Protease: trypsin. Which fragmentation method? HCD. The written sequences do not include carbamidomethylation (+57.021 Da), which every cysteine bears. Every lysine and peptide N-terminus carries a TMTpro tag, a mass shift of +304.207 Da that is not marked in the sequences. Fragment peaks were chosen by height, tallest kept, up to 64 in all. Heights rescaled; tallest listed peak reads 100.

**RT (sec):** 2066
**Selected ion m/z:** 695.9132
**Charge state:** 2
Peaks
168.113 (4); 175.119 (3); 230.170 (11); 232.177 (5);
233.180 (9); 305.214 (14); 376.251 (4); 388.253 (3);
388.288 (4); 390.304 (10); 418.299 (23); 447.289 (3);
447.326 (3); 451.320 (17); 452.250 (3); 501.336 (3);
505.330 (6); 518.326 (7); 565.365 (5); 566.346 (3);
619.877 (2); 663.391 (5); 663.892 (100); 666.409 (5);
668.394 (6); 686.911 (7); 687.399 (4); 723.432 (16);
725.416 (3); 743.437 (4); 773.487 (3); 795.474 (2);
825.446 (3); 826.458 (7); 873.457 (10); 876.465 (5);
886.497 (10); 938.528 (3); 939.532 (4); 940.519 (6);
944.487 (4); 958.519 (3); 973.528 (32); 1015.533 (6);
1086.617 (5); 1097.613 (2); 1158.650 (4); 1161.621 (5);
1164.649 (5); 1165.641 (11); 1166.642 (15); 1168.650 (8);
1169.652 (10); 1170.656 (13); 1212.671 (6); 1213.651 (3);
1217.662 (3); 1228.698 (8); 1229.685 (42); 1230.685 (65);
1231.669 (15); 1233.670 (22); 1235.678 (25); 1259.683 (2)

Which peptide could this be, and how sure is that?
{"ISYGTNK": "near certain"}

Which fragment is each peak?
y1 = 451.320; y2 = 565.365; y3 = 666.409; y4 = 723.432; y5 = 886.497; y6 = 973.528; b1 = 418.299; b2 = 505.330; b3 = 668.394; b4 = 725.416; b5 = 826.458; a1 = 390.304; precursor-H2O^2 = 686.911; precursor-NH3^2 = 687.399; whole tag = 305.214

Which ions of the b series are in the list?
b1, b2, b3, b4 and b5.

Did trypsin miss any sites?
No site was missed.

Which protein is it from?
SWI/SNF-related matrix-associated actin-dependent regulator of chromatin subfamily A member 5 (Smarca5, Q91ZW3), residues 936 to 942.

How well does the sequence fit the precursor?
The error is +0.4 ppm, given a calculated m/z of 695.9129.